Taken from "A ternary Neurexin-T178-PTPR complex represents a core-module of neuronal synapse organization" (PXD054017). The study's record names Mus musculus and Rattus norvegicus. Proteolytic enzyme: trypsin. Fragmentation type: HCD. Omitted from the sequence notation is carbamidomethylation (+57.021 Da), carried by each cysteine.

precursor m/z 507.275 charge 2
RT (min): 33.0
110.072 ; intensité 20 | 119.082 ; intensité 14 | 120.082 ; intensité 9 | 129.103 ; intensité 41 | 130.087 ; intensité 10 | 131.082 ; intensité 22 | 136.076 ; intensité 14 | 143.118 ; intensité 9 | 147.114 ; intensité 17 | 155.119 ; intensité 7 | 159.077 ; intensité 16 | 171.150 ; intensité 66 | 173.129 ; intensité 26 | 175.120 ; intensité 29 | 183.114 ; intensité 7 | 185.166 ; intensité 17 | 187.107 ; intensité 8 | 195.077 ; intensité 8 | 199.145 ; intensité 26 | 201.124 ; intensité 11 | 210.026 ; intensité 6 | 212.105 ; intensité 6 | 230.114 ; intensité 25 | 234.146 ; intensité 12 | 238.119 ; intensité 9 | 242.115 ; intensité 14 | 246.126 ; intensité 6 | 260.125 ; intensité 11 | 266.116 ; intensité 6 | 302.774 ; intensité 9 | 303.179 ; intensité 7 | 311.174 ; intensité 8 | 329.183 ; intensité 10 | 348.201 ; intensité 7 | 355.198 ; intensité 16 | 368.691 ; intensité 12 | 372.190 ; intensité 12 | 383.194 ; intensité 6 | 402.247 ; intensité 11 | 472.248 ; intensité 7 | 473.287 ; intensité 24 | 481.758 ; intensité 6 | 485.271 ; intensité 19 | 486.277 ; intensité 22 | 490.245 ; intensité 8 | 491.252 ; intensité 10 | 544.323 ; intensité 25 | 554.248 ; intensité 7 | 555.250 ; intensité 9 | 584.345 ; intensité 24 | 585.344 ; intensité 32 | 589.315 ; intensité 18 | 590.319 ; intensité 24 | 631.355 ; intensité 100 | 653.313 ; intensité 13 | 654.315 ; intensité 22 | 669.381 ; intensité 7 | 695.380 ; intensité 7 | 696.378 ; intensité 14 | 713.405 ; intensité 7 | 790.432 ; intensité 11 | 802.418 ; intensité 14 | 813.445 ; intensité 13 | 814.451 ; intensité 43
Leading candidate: [Gln->pyro-Glu]-QTAVSAAVQR [99%]
Monoisotopic mass: 1012.5302 Da
Bond coverage: 6 of 9
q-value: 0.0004
Order not fixed by the main ion series: Q1-V4
Fragment matches:
110.072 ; intensité 20 "?" | 119.082 ; intensité 14 "?" | 120.082 ; intensité 9 "?" | 129.103 ; intensité 41 "?" | 130.087 ; intensité 10 "?" | 131.082 ; intensité 22 "?" | 136.076 ; intensité 14 "?" | 143.118 ; intensité 9 "?" | 147.114 ; intensité 17 "?" | 155.119 ; intensité 7 "?" | 159.077 ; intensité 16 "?" | 171.150 ; intensité 66 "?" | 173.129 ; intensité 26 "?" | 175.120 ; intensité 29 "y1" | 183.114 ; intensité 7 "?" | 185.166 ; intensité 17 "?" | 187.107 ; intensité 8 "?" | 195.077 ; intensité 8 "b2-H2O" | 199.145 ; intensité 26 "?" | 201.124 ; intensité 11 "?" | 210.026 ; intensité 6 "?" | 212.105 ; intensité 6 "internal SAA-H2O" | 230.114 ; intensité 25 "internal SAA" | 234.146 ; intensité 12 "?" | 238.119 ; intensité 9 "?" | 242.115 ; intensité 14 "?" | 246.126 ; intensité 6 "?" | 260.125 ; intensité 11 "?" | 266.116 ; intensité 6 "b3-H2O" | 302.774 ; intensité 9 "?" | 303.179 ; intensité 7 "y2" | 311.174 ; intensité 8 "?" | 329.183 ; intensité 10 "internal AVSA" | 348.201 ; intensité 7 "?" | 355.198 ; intensité 16 "a4" | 368.691 ; intensité 12 "?" | 372.190 ; intensité 12 "?" | 383.194 ; intensité 6 "b4" | 402.247 ; intensité 11 "y3" | 472.248 ; intensité 7 "?" | 473.287 ; intensité 24 "y4" | 481.758 ; intensité 6 "?" | 485.271 ; intensité 19 "?" | 486.277 ; intensité 22 "?" | 490.245 ; intensité 8 "?" | 491.252 ; intensité 10 "?" | 544.323 ; intensité 25 "y5" | 554.248 ; intensité 7 "?" | 555.250 ; intensité 9 "?" | 584.345 ; intensité 24 "?" | 585.344 ; intensité 32 "?" | 589.315 ; intensité 18 "?" | 590.319 ; intensité 24 "?" | 631.355 ; intensité 100 "y6" | 653.313 ; intensité 13 "?" | 654.315 ; intensité 22 "?" | 669.381 ; intensité 7 "?" | 695.380 ; intensité 7 "?" | 696.378 ; intensité 14 "?" | 713.405 ; intensité 7 "y7-NH3" | 790.432 ; intensité 11 "?" | 802.418 ; intensité 14 "?" | 813.445 ; intensité 13 "?" | 814.451 ; intensité 43 "?"